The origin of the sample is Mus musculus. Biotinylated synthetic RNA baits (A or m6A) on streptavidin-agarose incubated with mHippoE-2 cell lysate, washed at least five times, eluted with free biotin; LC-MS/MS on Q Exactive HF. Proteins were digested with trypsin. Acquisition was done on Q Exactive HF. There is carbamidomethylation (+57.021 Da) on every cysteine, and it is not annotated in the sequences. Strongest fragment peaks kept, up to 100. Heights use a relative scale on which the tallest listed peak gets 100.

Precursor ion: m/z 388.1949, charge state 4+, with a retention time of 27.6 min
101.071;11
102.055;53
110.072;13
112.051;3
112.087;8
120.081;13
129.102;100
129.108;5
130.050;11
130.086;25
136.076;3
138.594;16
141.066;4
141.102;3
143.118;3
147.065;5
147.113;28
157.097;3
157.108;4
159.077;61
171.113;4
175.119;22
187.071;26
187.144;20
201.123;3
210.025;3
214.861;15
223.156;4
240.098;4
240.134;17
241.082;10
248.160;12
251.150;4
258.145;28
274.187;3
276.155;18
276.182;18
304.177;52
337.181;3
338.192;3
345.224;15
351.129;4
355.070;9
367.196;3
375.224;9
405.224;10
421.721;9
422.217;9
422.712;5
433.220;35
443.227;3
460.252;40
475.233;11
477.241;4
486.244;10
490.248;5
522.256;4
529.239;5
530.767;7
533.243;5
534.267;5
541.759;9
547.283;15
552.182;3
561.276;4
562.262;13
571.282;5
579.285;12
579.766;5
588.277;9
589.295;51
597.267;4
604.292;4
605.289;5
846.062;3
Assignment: RFEEQQKNDVEK
Match probability: 0.99
Other candidates: none
PTMs: none
Calculated mass: 1548.7532 Da
Explained intensity: 49%
Backbone bonds with an ion: 8 of 11
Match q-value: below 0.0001
Protein: Zinc finger CCHC domain-containing protein 8 (Zcchc8, Q9CYA6)
Residues: 125-136
Neutral mass: 1548.750 Da
Residues the ladder does not order: R1-F2, Q5-K7
Peaks accounted for: {"y1": 147.113, "y2": 276.155, "y3": 375.224, "y4": 490.248, "y5": 604.292, "b2": 304.177, "b3": 433.220, "b4": 562.262, "b8++": 530.767, "b9++": 588.277, "y1-H2O": 129.102, "y1-NH3": 130.086, "y2-H2O": 258.145, "y7-H2O++": 421.721, "y7-NH3++": 422.217, "y8-NH3++": 486.244, "b9-NH3++": 579.766, "a2": 276.182, "a3": 405.224, "a4": 534.267, "Q immonium": 101.071, "E immonium": 102.055, "R-NH3 immonium": 112.087, "F immonium": 120.081}